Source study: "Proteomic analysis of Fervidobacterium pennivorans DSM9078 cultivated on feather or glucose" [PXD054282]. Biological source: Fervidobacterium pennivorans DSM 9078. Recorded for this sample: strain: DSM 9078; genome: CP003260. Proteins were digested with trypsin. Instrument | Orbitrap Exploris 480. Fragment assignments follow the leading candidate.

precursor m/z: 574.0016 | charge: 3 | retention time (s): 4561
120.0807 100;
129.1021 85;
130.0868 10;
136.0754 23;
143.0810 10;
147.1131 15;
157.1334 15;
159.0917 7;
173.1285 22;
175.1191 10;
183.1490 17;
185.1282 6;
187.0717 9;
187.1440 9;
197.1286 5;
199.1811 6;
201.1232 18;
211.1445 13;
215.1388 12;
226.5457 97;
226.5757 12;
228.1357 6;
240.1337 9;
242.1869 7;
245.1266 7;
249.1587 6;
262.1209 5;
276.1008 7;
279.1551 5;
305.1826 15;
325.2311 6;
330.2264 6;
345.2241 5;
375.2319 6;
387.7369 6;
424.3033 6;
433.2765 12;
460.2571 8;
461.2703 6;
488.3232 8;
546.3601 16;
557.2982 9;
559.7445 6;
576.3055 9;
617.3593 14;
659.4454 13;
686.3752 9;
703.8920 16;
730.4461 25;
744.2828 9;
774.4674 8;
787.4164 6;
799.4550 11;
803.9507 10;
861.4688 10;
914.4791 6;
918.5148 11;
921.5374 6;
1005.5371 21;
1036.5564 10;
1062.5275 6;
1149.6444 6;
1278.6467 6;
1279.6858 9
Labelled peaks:
mz,ion
147.1131,y1
305.1826,y3
433.2765,y4
546.3601,y5
659.4454,y6
330.2264,y6 2+
774.4674,y7
387.7369,y7 2+
921.5374,y8
461.2703,y8 2+
1036.5564,y9
1149.6444,y10
703.8920,y12 2+
803.9507,y14 2+
201.1232,b2
799.4550,b7
129.1021,y1-H2O
130.0868,y1-NH3
173.1285,a2
120.0807,imm(F)
Plausible peptides: {"ISIKELDFDLLKGTK": "very high, 99%"}
Mods: none
Molecular formula: C79H134N18O24
Calculated mass: 1718.9818 Da
Precursor mass error: +0.7 ppm
Intensity explained: 44%
Bonds covered: 12 of 14
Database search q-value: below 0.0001
Protein's organism: Fervidobacterium pennivorans
Residues whose order the peaks leave open: K4-E5, G13-T14